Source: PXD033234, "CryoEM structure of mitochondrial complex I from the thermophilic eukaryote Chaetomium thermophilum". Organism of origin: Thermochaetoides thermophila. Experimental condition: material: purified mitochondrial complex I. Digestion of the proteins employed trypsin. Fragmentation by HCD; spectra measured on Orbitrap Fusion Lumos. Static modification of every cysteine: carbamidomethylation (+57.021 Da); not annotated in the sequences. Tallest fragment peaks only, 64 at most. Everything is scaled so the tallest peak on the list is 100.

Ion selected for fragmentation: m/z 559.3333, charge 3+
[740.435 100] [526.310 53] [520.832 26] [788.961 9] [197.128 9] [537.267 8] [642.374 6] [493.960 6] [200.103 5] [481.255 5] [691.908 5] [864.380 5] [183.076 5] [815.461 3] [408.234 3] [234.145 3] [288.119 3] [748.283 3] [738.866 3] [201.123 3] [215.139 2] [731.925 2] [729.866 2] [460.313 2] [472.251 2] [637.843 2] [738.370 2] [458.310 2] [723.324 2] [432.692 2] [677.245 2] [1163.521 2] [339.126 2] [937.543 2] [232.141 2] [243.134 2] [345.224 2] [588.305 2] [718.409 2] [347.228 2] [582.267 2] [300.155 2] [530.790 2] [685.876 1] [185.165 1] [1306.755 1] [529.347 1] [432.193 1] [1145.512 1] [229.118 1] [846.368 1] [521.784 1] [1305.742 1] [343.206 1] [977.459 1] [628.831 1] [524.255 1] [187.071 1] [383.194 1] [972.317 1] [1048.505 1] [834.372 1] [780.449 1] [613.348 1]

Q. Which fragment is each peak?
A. y4 (458.310) | y5 (529.347) | y9++ (520.832) | y11++ (642.374) | y12++ (691.908) | y13++ (740.435) | y13+++ (493.960) | y14++ (788.961) | y14+++ (526.310) | b2 (197.128) | y13-NH3++ (731.925) | y14-NH3++ (780.449) | DL-CO internal (201.123) | EL-CO internal (215.139) | DL internal (229.118) | EL internal (243.134) | PPVQD internal (537.267)

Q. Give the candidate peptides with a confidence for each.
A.
  VPPVQDLRELAAVLR (confidence 99%)